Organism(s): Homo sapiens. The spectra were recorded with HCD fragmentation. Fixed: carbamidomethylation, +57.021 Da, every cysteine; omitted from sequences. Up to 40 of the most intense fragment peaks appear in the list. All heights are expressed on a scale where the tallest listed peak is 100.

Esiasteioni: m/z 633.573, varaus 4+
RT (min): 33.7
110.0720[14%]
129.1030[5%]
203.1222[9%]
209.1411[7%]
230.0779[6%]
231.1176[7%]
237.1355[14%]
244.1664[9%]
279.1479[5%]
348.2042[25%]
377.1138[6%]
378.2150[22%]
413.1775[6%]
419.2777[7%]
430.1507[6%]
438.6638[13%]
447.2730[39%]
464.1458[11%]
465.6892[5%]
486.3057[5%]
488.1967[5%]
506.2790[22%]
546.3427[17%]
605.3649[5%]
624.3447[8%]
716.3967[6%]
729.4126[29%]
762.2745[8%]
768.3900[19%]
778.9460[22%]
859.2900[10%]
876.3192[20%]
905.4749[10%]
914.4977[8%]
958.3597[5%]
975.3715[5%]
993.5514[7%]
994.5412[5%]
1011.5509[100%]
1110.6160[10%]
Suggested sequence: NDM[Oxidation]SPSNNVVPIHVPPTTENKPK (secure)
Molecular formula: C108H175N31O37S
Bonds covered: 14 of 22
Species: Homo sapiens
Annotated peaks: [(110.0720, "imm. H"), (129.1030, "y1-H2O"), (209.1411, "internal-HV-CO"), (230.0779, "b2"), (237.1355, "internal-HV"), (244.1664, "y2"), (348.2042, "internal-PIH"), (377.1138, "b3"), (413.1775, "internal-PSNN"), (447.2730, "internal-VPIH"), (464.1458, "b4"), (486.3057, "y4"), (506.2790, "y9++"), (624.3447, "y11++"), (716.3967, "y6"), (729.4126, "y13++"), (762.2745, "b7"), (778.9460, "y14++"), (859.2900, "b8-NH3"), (876.3192, "b8"), (914.4977, "y8"), (958.3597, "b9-NH3"), (1011.5509, "y9"), (1110.6160, "y10")]